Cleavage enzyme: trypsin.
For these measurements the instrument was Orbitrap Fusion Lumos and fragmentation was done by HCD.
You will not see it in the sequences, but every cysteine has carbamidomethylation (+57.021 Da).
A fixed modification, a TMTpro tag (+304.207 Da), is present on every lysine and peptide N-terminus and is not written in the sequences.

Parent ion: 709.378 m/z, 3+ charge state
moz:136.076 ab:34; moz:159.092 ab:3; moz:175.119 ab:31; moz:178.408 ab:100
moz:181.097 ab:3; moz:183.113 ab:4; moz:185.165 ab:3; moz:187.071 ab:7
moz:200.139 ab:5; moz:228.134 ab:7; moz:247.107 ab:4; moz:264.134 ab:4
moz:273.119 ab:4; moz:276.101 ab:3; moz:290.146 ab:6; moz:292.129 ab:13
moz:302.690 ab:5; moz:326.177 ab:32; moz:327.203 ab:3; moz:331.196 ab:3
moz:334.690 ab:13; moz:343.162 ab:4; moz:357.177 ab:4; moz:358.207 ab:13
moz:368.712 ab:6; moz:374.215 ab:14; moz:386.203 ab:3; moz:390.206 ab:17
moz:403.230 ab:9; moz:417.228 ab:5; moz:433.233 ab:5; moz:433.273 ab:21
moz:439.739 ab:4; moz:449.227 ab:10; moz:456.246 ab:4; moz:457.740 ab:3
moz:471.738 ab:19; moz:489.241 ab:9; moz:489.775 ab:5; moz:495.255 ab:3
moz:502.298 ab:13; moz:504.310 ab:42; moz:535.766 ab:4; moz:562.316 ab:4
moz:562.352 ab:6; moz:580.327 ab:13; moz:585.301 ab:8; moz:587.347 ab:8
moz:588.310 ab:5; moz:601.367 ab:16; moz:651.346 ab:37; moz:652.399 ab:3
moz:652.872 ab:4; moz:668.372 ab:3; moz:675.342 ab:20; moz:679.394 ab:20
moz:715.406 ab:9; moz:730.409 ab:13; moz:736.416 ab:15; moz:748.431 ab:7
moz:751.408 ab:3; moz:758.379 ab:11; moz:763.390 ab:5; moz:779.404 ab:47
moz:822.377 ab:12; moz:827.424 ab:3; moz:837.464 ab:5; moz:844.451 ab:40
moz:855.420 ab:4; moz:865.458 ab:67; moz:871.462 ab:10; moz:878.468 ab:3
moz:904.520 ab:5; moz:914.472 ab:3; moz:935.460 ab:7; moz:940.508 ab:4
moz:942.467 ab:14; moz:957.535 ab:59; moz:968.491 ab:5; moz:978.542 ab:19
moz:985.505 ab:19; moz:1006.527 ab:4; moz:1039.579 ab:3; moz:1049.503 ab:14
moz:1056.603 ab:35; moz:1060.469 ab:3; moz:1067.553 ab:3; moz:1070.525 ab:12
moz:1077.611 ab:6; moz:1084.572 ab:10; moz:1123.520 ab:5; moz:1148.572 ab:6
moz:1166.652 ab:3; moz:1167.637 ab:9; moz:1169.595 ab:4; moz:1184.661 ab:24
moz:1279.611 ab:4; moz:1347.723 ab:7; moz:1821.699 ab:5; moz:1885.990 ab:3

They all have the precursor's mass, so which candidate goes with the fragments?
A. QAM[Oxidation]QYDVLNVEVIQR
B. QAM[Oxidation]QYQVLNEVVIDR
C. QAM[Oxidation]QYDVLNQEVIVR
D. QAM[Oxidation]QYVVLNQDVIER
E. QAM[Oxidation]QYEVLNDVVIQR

Answer B: QAM[Oxidation]QYQVLNEVVIDR.

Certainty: 99%
Peak labels:
136.076,immonium Y
175.119,y(1)
200.139,int(QV-28)
228.134,int(QV)
264.134,int(QY-28)
273.119,y(2)-17
276.101,int(M[Oxidation]Q)
290.146,y(2)
292.129,int(QY)
327.203,int(VLN)
343.162,int(NEV)
357.177,int(LNE)
386.203,y(3)-17
403.230,y(3)
433.273,b(1)
456.246,int(VLNE)
502.298,y(4)
504.310,b(2)
587.347,b(3)-64
601.367,y(5)
651.346,b(3)
715.406,b(4)-64
730.409,y(6)
751.408,a(4)
779.404,b(4)
827.424,y(7)-17
844.451,y(7)
878.468,b(5)-64
914.472,a(5)
940.508,y(8)-17
942.467,b(5)
957.535,y(8)
1006.527,b(6)-64
1039.579,y(9)-17
1056.603,y(9)
1070.525,b(6)
1166.652,y(10)-18
1167.637,y(10)-17
1169.595,b(7)
1184.661,y(10)
1347.723,y(11)